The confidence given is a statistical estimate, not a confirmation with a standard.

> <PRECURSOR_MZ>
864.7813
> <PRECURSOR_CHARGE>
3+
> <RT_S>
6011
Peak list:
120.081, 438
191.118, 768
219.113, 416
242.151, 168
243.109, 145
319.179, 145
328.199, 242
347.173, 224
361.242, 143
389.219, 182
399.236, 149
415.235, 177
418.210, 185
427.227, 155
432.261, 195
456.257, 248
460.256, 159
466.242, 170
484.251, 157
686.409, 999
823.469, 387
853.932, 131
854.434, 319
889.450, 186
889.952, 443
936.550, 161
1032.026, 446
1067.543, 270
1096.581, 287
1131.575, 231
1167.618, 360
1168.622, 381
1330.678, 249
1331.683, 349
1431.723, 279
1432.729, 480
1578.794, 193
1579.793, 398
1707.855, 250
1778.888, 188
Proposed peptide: AFIGAAGGGIAGAFTYAC[+57.0215]LHPLDTIK (0.99)
Elemental formula: C119H182N30O33S | Theoretical neutral mass: 2591.3206 Da | Intensity explained: 64% | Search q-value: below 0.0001 | Species: Pisum sativum | Neutral mass: 2591.322 Da
Fragment matches: y3 at 361.24; y6 at 686.41; y7 at 823.47; y8 at 936.55; y9 at 1096.58; y10 at 1167.62; y11 at 1330.68; y12 at 1431.72; y13 at 1578.79; y15++ at 853.93; y16++ at 889.45; b2 at 219.11; b4 at 389.22; b5 at 460.26; a2 at 191.12; a5 at 432.26; internal-IGA at 242.15; internal-AGGG at 243.11; internal-AGAF at 347.17; imm F at 120.08; y10 isotope at 1168.62; y11 isotope at 1331.68; y12 isotope at 1432.73

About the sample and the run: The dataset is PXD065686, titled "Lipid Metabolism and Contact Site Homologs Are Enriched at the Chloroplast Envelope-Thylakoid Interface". Source organism: Lathyrus oleraceus. The sample: material: chloroplast membrane fraction; extract: sucrose gradient membrane fraction, in-gel tryptic digest. The digest was prepared with trypsin. Source instrument: Orbitrap Eclipse.